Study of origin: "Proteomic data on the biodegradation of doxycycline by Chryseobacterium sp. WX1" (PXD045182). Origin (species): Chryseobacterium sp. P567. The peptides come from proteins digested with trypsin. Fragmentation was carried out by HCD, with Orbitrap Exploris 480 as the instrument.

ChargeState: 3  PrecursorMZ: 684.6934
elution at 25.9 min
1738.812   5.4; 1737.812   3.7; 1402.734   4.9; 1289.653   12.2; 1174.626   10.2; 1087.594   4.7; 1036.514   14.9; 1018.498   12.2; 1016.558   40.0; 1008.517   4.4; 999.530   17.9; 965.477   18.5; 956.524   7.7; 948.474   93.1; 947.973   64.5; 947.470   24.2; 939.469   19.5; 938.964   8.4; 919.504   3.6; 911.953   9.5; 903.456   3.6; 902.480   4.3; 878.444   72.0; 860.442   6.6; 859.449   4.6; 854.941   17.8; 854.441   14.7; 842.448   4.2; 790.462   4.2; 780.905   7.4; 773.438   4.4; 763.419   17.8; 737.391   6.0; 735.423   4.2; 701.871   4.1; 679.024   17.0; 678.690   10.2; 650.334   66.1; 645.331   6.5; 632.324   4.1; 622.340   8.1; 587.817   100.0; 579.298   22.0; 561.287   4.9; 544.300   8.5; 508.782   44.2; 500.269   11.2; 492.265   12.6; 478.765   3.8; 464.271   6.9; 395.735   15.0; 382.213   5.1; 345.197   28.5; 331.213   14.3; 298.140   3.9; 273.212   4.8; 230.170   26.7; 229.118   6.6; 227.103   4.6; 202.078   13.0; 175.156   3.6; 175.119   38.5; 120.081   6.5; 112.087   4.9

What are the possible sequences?
[TMT6plex]-DFSAIDSAPEEK[TMT6plex]ER (very high, 99%)

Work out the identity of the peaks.
mz,ion
112.087,Imm-R-NH3
120.081,Imm-F
175.119,y1
227.103,internal PE
229.118,internal ID
230.170,tag ion
298.140,internal APE
331.213,y3²⁺
345.197,b1
395.735,y4²⁺
464.271,a2
492.265,b2
500.269,y6-NH3²⁺
508.782,y6²⁺
544.300,y7²⁺
561.287,b3-H2O
579.298,b3
587.817,y8²⁺
622.340,a4
632.324,b4-H2O
645.331,y9²⁺
650.334,b4
678.690,parent-H2O³⁺
679.024,parent-NH3³⁺
701.871,y10²⁺
735.423,a5
737.391,y11²⁺
763.419,b5
773.438,y4-NH3
780.905,y12²⁺
790.462,y4
842.448,internal PEEK[TMT6plex]E
854.441,y13²⁺
854.941,y13²⁺ M+1
860.442,b6-H2O
878.444,b6
902.480,y5-NH3
919.504,y5
947.470,b7-H2O
965.477,b7
999.530,y6-NH3
1008.517,a8
1016.558,y6
1018.498,b8-H2O
1036.514,b8
1087.594,y7
1174.626,y8
1289.653,y9
1402.734,y10

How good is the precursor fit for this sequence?
Since the calculated m/z is 684.6932, the error works out to +0.3 ppm.

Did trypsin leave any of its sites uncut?
1 (after K12).

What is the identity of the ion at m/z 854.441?
The signal at m/z 854.441 is annotated y13²⁺: the last 13 residues (FSAIDSAPEEKER), charge 2+.